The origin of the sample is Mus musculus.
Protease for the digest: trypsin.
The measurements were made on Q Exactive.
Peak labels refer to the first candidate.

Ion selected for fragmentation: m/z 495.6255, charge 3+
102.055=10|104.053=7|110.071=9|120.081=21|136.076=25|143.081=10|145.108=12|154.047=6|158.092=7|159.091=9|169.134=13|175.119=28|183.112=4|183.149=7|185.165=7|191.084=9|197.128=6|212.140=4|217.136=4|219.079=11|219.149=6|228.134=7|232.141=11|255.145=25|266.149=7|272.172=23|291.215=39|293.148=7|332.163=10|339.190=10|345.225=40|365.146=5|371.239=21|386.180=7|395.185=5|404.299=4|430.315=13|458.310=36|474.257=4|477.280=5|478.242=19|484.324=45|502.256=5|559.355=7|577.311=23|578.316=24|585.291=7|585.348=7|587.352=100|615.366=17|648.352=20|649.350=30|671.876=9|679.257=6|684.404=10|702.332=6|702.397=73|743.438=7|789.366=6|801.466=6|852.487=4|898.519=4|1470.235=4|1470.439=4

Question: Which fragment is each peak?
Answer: [(175.119, "y1 +R"), (272.172, "y2 +P"), (371.239, "y3 +V"), (484.324, "y4 +I"), (615.366, "y5 +M"), (702.397, "y6 +S"), (801.466, "y7 +V"), (898.519, "y8 +P"), (232.141, "b1 +[iTRAQ4plex]-S"), (345.225, "b2 +L"), (458.310, "b3 +I"), (587.352, "b4 +E"), (684.404, "b5 +P"), (158.092, "y1-NH3"), (255.145, "y2-NH3"), (852.487, "b7-H2O"), (430.315, "a3"), (559.355, "a4"), (169.134, "PV-CO internal"), (191.084, "SM-CO internal"), (197.128, "PV internal"), (219.079, "SM internal"), (332.163, "SMI internal"), (102.055, "immonium E"), (104.053, "immonium M"), (145.108, "cleaved tag")]

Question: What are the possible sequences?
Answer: [iTRAQ4plex]-SLIEPVSMIVPR 99%